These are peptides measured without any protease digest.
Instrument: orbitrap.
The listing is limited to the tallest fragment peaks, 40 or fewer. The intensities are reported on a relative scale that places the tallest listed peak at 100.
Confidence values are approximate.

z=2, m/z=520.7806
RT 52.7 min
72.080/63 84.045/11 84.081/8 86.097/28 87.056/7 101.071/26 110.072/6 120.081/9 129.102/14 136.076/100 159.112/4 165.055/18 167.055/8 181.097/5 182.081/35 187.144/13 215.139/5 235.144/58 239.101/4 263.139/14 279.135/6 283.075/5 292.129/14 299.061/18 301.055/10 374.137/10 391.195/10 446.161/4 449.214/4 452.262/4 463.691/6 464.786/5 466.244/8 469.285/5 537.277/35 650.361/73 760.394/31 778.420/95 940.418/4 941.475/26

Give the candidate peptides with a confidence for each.
VYQLARQY
Posterior probability: 99%
Alternatives: none close

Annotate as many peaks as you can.
182.081 is y1, 466.244 is y3, 537.277 is y4, 650.361 is y5, 778.420 is y6, 941.475 is y7, 263.139 is b2, 391.195 is b3, 292.129 is y2-H2O, 449.214 is y3-NH3, 235.144 is a2, 469.285 is QLAR internal, 72.080 is imm V, 84.045 is imm Q-NH3, 86.097 is imm L/I, 101.071 is imm Q, 136.076 is imm Y

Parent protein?
Pleckstrin homology domain-containing family G member 3 (PLEKHG3, A1L390), residues 926 to 933.

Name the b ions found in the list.
b2 and b3.